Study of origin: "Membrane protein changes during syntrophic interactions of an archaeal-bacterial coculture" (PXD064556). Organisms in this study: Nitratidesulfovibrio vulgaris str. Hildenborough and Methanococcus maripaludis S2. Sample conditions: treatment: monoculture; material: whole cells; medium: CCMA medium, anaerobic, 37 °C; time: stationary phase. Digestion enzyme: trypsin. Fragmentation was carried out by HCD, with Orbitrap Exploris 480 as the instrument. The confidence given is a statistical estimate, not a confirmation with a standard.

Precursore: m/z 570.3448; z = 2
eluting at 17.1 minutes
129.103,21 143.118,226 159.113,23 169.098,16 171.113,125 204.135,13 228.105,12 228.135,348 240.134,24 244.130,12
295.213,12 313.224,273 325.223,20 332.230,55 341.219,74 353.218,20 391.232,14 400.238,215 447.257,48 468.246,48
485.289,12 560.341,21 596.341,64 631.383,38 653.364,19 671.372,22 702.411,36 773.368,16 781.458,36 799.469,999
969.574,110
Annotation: 204.135 y2; 332.230 y3; 447.257 y4; 560.341 y5; 631.383 y6; 702.411 y7; 799.469 y8; 400.238 y8(2+); 969.574 y10; 485.289 y10(2+); 171.113 b2; 228.135 b3; 341.219 b4; 129.103 y1-H2O; 781.458 y8-H2O; 391.232 y8-H2O(2+); 143.118 a2; 313.224 a4; 169.098 int(PA); 240.134 int(PAA); 244.130 int(DK); 353.218 int(IPAA); 468.246 int(PAAID); 596.341 int(PAAIDK)
Assignment: AVGIPAAIDKGK
Probability: 99%
Elemental formula: C51H90N14O15 | Monoisotopic mass: 1138.6710 Da | Mass error: +3.5 ppm | Explained intensity: 96% | Bond coverage: 9 of 11 | Order taken from the database: A1-V2, G11-K12